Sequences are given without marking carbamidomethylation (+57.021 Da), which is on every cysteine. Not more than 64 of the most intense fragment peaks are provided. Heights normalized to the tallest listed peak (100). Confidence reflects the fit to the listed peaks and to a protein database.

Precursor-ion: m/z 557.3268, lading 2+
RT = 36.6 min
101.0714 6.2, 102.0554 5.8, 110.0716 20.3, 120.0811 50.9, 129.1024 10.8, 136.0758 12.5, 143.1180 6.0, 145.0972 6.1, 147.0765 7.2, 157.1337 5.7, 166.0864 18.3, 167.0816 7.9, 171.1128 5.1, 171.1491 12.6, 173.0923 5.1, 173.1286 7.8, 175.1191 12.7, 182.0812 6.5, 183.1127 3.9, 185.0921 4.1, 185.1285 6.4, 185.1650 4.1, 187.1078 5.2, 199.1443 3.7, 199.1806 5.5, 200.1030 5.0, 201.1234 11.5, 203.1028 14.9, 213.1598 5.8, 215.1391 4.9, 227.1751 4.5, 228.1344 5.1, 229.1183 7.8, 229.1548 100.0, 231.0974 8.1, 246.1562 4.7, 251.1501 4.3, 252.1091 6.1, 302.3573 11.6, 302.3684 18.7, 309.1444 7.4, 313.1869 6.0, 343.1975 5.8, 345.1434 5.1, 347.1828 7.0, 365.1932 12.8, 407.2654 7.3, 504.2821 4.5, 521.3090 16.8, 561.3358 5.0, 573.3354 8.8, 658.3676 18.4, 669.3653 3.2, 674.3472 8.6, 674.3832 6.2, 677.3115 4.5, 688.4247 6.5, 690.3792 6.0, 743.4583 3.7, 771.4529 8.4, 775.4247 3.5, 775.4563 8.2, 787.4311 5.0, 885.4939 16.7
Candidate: HNLPPVLNPL 0.98
Calculated monoisotopic mass: 1112.6342 Da
Matched intensity: 35%
Cleavages seen: 5 of 9
Peak assignments: 110.0716: immonium H, 229.1548: y2+, 252.1091: b2+, 343.1975: y3+, 347.1828: b3-H2O+, 365.1932: b3+, 407.2654: int LPPV, 521.3090: int PPVLN, 658.3676: b6+, 743.4583: a7+, 771.4529: b7+, 885.4939: b8+

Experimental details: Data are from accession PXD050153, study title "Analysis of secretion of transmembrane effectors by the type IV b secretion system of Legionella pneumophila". The analysed material came from Legionella pneumophila. Protein digestion was performed with trypsin. Spectra from Q Exactive, fragmentation method HCD.